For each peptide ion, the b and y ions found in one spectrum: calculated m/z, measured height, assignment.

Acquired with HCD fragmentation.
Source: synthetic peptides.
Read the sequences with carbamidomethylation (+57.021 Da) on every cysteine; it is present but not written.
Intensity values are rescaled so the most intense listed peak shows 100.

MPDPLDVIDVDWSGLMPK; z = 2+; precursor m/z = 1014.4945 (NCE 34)
147.11 20 y1
229.10 19 b2
244.17 100 y2
344.13 45 b3
375.21 18 y3
545.31 20 y5
632.34 17 y6
669.29 20 b6
768.36 11 b7
818.42 22 y7
881.44 8 b8
933.45 13 y8
996.47 11 b9
1032.52 14 y9
1147.55 28 y10
1210.57 12 b11
1260.63 35 y11
1359.70 18 y12
1474.72 16 y13
1684.86 11 y15

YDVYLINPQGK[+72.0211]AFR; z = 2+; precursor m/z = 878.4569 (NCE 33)
175.12 16 y1
279.10 32 b2
322.19 4 y2
378.17 44 b3
393.22 5 y3
438.24 3 y7(2+)
541.23 8 b4
593.34 3 y4
650.36 8 y5
654.31 6 b5
767.40 5 b6
778.42 5 y6
875.47 100 y7
989.52 94 y8
1102.60 69 y9
1215.68 35 y10
1378.75 16 y11

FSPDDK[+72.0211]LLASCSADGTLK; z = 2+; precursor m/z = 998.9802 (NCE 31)
147.11 40 y1
235.11 26 b2
260.20 31 y2
332.16 1 b3
361.24 7 y3
418.27 100 y4
469.72 14 y9(2+)
533.29 48 y5
562.21 19 b5
604.33 22 y6
691.36 33 y7
762.33 12 b6
790.35 2 b14(2+)
875.41 14 b7
925.93 2 b17(2+)
988.50 6 b8
1059.54 12 b9
1122.55 4 y11

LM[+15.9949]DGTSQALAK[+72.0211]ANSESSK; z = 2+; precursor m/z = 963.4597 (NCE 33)
147.11 15 y1
234.14 19 y2
261.13 27 b2
321.18 34 y3
376.15 14 b3
433.18 9 b4
450.22 11 y4
534.22 6 b5
537.25 30 y5
651.29 47 y6
722.33 94 y7
749.31 6 b7
820.35 6 b8
922.45 70 y8
993.48 100 y9
1106.57 57 y10
1177.61 61 y11
1305.66 15 y12
1392.70 39 y13
1493.74 9 y14
1550.77 15 y15
1665.79 17 y16

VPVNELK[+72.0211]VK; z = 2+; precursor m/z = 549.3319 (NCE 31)
147.11 44 y1
197.13 48 b2
246.18 8 y2
296.20 2 b3
401.74 3 y6(2+)
410.24 3 b4
426.74 1 b7(2+)
446.30 7 y3
499.80 100 y8(2+)
539.28 5 b5
559.38 8 y4
688.42 4 y5
802.47 53 y6
852.48 4 b7
901.54 35 y7
998.59 19 y8

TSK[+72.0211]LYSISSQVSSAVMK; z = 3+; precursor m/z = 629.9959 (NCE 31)
147.11 26 y1
189.09 8 b2
278.15 37 y2
311.67 2 y6(2+)
333.18 4 b5(2+)
376.69 5 b6(2+)
377.22 9 y3
389.20 23 b3
425.23 4 y8(2+)
448.26 9 y4
468.74 2 y9(2+)
476.75 6 b8(2+)
502.29 25 b4
520.27 2 b9(2+)
535.29 18 y5
584.30 5 b10(2+)
622.32 100 y6
665.35 20 b5
677.35 2 b12(2+)
721.39 58 y7
752.38 14 b6
805.92 1 b15(2+)
849.45 12 y8
850.45 8 y15(2+)
865.47 8 b7
936.48 18 y9
1023.51 24 y10
1136.60 3 y11
1223.63 1 y12
1353.69 1 b12

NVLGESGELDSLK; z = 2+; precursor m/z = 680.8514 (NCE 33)
147.11 12 y1
214.12 93 b2
260.20 2 y2
327.20 24 b3
347.23 3 y3
384.22 11 b4
513.27 10 b5
574.30 2 y11(2+)
977.48 19 y9
1034.50 100 y10
1147.58 27 y11
1246.65 2 y12

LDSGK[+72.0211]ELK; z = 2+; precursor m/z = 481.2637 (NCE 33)
147.11 15 y1
229.12 33 b2
260.20 16 y2
295.18 1 y4(2+)
316.15 1 b3
367.21 2 y6(2+)
389.24 10 y3
573.29 1 b5
589.36 9 y4
646.38 20 y5
702.33 4 b6
733.41 100 y6
848.44 86 y7